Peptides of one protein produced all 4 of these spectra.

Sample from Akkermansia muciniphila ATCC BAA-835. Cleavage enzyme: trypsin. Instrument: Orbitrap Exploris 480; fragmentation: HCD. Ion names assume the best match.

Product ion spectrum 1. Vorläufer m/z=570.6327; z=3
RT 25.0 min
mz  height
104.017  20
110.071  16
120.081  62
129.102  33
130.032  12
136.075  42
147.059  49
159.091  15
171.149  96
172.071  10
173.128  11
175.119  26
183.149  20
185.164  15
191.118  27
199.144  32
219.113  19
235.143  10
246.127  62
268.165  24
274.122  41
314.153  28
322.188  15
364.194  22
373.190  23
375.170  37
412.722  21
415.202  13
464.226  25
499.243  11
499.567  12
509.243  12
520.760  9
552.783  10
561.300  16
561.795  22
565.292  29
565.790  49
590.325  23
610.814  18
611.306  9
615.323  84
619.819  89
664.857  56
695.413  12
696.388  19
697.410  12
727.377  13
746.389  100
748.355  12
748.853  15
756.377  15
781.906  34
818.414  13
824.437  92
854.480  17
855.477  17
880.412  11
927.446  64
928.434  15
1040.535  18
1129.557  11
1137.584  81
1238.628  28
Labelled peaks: 110.071: Imm-H, 120.081: Imm-F, 136.075: Imm-Y, 175.119: y1, 191.118: a2, 219.113: b2, 509.243: y8(2+), 565.790: y9(2+), 615.323: y10(2+), 664.857: y11(2+), 746.389: y12(2+), 781.906: y13(2+)
ID: FAYVVLYEGRAHER, probability 99%

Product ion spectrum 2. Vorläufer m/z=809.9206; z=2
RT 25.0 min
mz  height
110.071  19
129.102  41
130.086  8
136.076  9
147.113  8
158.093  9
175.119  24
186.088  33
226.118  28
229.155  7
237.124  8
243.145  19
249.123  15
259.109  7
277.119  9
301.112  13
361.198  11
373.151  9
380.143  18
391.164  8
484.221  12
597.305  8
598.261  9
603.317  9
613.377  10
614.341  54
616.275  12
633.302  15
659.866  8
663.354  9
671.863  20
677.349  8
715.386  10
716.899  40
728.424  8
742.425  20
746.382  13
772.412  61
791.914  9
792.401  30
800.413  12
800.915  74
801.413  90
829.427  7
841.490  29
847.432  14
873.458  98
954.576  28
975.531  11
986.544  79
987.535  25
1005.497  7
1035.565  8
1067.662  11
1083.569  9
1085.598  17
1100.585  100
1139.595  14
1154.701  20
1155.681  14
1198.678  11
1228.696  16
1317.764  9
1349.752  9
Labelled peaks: 158.093: y1-NH3, 175.119: y1, 243.145: int. NK, 249.123: a2, 259.109: b2-H2O, 277.119: b2, 361.198: y2, 373.151: b3-H2O, 391.164: b3, 614.341: y5, 616.275: b5-NH3, 633.302: b5, 663.354: y12-NH3(2+), 671.863: y12(2+), 715.386: y6, 746.382: b6, 772.412: y7, 800.915: precursor-H2O(2+), 801.413: precursor-NH3(2+), 829.427: b7-H2O, 847.432: b7, 873.458: y8, 986.544: y9, 1005.497: b9, 1083.569: y10-NH3, 1100.585: y10
ID: EFNKNLTGTPGVWR, probability 99%

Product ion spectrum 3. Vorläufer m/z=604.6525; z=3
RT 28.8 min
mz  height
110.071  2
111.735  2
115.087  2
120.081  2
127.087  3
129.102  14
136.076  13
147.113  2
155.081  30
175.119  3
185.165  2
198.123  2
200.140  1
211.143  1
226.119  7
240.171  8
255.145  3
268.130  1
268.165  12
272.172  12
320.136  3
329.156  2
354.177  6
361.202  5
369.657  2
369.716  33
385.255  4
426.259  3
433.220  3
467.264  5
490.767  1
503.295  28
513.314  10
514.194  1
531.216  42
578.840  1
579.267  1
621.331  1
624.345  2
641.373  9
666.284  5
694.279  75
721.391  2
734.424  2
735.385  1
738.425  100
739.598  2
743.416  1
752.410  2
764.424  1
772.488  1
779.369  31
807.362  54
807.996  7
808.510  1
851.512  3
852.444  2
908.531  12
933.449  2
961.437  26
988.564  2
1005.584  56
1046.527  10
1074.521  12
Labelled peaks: 127.087: int. PG-CO, 136.076: Imm-Y, 155.081: int. PG, 175.119: y1, 198.123: int. PQ-CO, 211.143: int. IP, 226.119: int. PQ, 255.145: y2-NH3, 268.165: int. IPG, 272.172: y2, 329.156: b3, 354.177: int. PQQ, 361.202: y6-NH3(2+), 369.716: y6(2+), 385.255: y3, 426.259: y7(2+), 467.264: int. LPQQ, 503.295: y9(2+), 513.314: y4, 514.194: b5-NH3, 531.216: b5, 621.331: int. PGLPQQ, 624.345: y5-NH3, 641.373: y5, 666.284: a6, 694.279: b6, 738.425: y6, 779.369: a7, 807.362: b7, 851.512: y7, 908.531: y8, 961.437: b9, 988.564: y9-NH3, 1005.584: y9, 1046.527: a10, 1074.521: b10
ID: RGDSDYIPGLPQQIPR, probability 99%

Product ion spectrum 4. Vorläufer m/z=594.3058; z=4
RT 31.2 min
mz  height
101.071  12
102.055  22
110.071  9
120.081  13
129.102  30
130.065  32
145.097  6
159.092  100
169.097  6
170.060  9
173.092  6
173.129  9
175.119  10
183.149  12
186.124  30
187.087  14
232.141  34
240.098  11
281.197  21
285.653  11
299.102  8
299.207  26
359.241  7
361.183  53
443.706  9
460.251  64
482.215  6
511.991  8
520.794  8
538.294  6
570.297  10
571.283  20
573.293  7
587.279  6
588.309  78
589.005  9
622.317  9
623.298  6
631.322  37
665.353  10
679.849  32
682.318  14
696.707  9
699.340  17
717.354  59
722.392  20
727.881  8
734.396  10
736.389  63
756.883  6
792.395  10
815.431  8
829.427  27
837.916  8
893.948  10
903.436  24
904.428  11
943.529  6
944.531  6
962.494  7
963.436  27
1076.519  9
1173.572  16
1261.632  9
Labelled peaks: 101.071: Imm-Q, 102.055: Imm-E, 110.071: Imm-H, 159.092: Imm-W, 169.097: b2-NH3, 175.119: y1, 186.124: b2, 232.141: y2, 281.197: b3-H2O, 285.653: y5-H2O(2+), 299.207: b3, 361.183: y3, 443.706: y7-NH3(2+), 460.251: y4, 570.297: y5-H2O, 571.283: y5-NH3, 588.309: y5, 622.317: b12-H2O(2+), 631.322: b12(2+), 679.849: b13(2+), 699.340: y6-H2O, 717.354: y6, 727.881: b14-NH3(2+), 736.389: b14(2+), 829.427: b15(2+), 893.948: b16(2+), 903.436: y7, 1261.632: b12
ID: GKLPTGPINHMDPLWEQVEGR, probability 99%

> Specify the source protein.
Peptidoglycan glycosyltransferase (Amuc_0514, B2UNY2).

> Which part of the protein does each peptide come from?
GKLPTGPINHMDPLWEQVEGR (257-277), EFNKNLTGTPGVWR (283-296), FAYVVLYEGRAHER (640-653), RGDSDYIPGLPQQIPR (779-794).

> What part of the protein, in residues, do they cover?
8% of the protein: 65 of 822 residues.